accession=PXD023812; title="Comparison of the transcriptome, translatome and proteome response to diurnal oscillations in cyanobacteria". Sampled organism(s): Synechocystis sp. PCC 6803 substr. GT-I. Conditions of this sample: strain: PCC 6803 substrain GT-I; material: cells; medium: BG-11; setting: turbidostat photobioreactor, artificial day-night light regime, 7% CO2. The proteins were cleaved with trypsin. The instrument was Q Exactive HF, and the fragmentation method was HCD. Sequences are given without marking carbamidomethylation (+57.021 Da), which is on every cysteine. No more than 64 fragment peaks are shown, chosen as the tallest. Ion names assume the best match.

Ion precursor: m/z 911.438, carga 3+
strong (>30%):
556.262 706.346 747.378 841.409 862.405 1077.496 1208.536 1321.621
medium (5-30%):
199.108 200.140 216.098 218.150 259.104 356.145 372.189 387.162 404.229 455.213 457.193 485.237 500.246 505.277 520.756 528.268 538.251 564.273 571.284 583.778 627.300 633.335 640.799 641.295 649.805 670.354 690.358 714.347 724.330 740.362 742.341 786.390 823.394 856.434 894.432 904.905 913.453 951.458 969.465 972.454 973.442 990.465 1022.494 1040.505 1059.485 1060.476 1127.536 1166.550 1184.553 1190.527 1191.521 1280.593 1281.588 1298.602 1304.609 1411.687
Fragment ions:
1208.536 → y11
1077.496 → y10
862.405 → y8
1321.621 → y12
747.378 → y7
841.409 → b7
556.262 → b5
218.150 → y2
1298.602 → b13
1040.505 → b10
505.277 → y4
742.341 → b6
404.229 → y3
990.465 → y9
1411.687 → b14
973.442 → y9-NH3
457.193 → b4
259.104 → internal SGN
969.465 → b9
455.213 → internal PEEV
1191.521 → y11-H2O M+1
641.295 → internal PEEVW
1190.527 → y11-H2O
740.362 → internal PEEVWV
1060.476 → y10-NH3
356.145 → internal PEE
690.358 → y6
823.394 → b7-H2O
894.432 → b8-H2O
724.330 → b6-H2O
1022.494 → b10-H2O
216.098 → internal SQ
714.347 → a6
972.454 → y9-H2O
1059.485 → y10-H2O
951.458 → b9-H2O
200.140 → y2-H2O
528.268 → a5
199.108 → b2
1166.550 → b12-H2O
1281.588 → b13-H2O M+1
538.251 → b5-H2O
372.189 → internal SGNL
1127.536 → b11
633.335 → y5
1280.593 → b13-H2O
1184.553 → b12
Interpretation: TPEEVWVAGASGNLLMSQDGGQTWAK (95%)
Calculated monoisotopic mass: 2731.2912 Da
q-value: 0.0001
Protein match: Photosystem II assembly lipoprotein Ycf48 (ycf48, P73069)
Residues: 273-298
Protein's organism: Synechocystis sp.
Order not shown by the fragments: T1-P2, A8-G9, A25-K26